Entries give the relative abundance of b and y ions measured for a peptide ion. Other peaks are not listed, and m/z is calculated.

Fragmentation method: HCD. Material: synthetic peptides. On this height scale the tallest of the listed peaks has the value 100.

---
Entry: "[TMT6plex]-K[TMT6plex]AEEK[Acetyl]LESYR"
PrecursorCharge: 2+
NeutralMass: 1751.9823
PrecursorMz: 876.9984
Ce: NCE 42
mz_values: [175.119, 338.182, 425.214, 543.832, 554.257, 587.428, 600.374, 658.465, 664.895, 667.341, 708.411, 787.508, 789.943, 837.446, 916.550, 966.489, 1086.656, 1095.532, 1166.569, 1199.740, 1328.783]
intensity_values: [84, 22, 70, 100, 11, 44, 31, 14, 31, 13, 8, 18, 3, 34, 19, 22, 16, 5, 19, 8, 7]
annotation: ["y1", "y2", "y3", "b5++", "y4", "b1", "b6++", "b2", "b7++", "y5", "b8++", "b3", "b9++", "y6", "b4", "y7", "b5", "y8", "y9", "b6", "b7"]

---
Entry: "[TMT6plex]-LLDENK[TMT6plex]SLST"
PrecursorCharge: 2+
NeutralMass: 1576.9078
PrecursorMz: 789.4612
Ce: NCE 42
mz_values: [343.254, 456.338, 571.365, 586.358, 629.874, 686.416, 700.408, 729.932, 764.472, 814.451, 878.514, 1007.557, 1122.584, 1235.668]
intensity_values: [77, 31, 100, 16, 19, 9, 30, 6, 12, 25, 12, 21, 11, 12]
annotation: ["b1", "b2", "b3", "b6++", "b7++", "b8++", "b4", "b9++", "y5", "b5", "y6", "y7", "y8", "y9"]

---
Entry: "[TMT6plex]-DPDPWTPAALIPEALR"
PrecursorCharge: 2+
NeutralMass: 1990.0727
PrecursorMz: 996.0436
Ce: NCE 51
mz_values: [175.119, 288.203, 345.197, 359.240, 442.250, 488.283, 557.277, 585.336, 654.330, 698.420, 811.504, 840.409, 882.541, 941.457, 953.578, 1050.631, 1434.810]
intensity_values: [41, 4, 100, 17, 8, 1, 68, 16, 7, 3, 2, 4, 2, 2, 1, 6, 2]
annotation: ["y1", "y2", "b1", "y3", "b2", "y4", "b3", "y5", "b4", "y6", "y7", "b5", "y8", "b6", "y9", "y10", "y13"]

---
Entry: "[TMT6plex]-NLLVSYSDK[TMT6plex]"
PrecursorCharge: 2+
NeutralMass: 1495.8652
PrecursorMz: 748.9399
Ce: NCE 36
mz_values: [344.213, 376.276, 457.297, 491.303, 570.381, 577.337, 578.335, 669.450, 741.398, 756.482, 828.430, 919.545, 927.498, 1006.577, 1040.583, 1121.604, 1153.667]
intensity_values: [56, 100, 62, 8, 70, 1, 18, 39, 21, 17, 38, 4, 24, 3, 13, 12, 5]
annotation: ["b1", "y1", "b2", "y2", "b3", "y8++", "y3", "b4", "y4", "b5", "y5", "b6", "y6", "b7", "y7", "b8", "y8"]

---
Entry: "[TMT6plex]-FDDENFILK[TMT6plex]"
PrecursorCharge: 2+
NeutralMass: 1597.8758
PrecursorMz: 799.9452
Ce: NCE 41
mz_values: [376.276, 377.239, 489.360, 492.266, 602.444, 607.292, 736.335, 749.512, 850.378, 863.555, 992.598, 997.446, 1107.625, 1110.531, 1222.652, 1223.615]
intensity_values: [73, 24, 59, 60, 24, 100, 37, 14, 95, 8, 9, 63, 5, 24, 3, 8]
annotation: ["y1", "b1", "y2", "b2", "y3", "b3", "b4", "y4", "b5", "y5", "y6", "b6", "y7", "b7", "y8", "b8"]

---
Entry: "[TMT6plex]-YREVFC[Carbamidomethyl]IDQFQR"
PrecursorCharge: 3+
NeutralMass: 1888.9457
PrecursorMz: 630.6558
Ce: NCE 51
mz_values: [175.119, 275.171, 303.178, 339.692, 389.226, 393.234, 450.246, 462.761, 542.776, 549.335, 578.305, 656.831, 678.377, 693.331, 777.446, 806.416, 924.514, 966.446, 1212.583]
intensity_values: [100, 27, 10, 24, 11, 33, 11, 13, 14, 6, 42, 12, 7, 14, 6, 7, 8, 6, 4]
annotation: ["y1", "b2++", "y2", "b3++", "b4++", "b1", "y3", "b5++", "b6++", "b2", "y4", "b8++", "b3", "y5", "b4", "y6", "b5", "y7", "y9"]

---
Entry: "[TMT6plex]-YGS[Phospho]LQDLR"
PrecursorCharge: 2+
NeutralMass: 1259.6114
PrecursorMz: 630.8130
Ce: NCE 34
mz_values: [175.119, 288.203, 393.234, 403.230, 450.255, 644.373, 973.423]
intensity_values: [14, 100, 6, 2, 4, 4, 5]
annotation: ["y1", "y2", "b1", "y3", "b2", "y5", "b6"]

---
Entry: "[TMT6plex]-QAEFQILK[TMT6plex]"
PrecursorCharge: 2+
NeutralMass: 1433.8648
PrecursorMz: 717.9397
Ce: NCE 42
mz_values: [358.229, 376.276, 429.266, 489.360, 558.308, 602.444, 705.377, 730.502, 833.435, 877.571, 946.520, 1006.613, 1059.604, 1077.651]
intensity_values: [99, 100, 48, 64, 93, 32, 45, 16, 80, 14, 21, 7, 11, 12]
annotation: ["b1", "y1", "b2", "y2", "b3", "y3", "b4", "y4", "b5", "y5", "b6", "y6", "b7", "y7"]